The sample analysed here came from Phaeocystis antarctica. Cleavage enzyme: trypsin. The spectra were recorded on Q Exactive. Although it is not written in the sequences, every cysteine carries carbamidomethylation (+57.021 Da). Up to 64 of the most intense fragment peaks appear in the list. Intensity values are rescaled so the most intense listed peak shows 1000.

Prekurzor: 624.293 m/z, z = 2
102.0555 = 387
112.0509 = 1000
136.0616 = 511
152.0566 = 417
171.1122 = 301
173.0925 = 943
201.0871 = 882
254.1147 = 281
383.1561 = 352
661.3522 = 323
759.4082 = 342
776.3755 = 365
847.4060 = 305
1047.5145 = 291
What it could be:
- AEEQEEKQEK, 0.60
Measured neutral mass: 1246.571 Da
Marked peaks: 661.3522 = y5; 1047.5145 = y8; 201.0871 = b2; 173.0925 = a2; 102.0555 = immonium E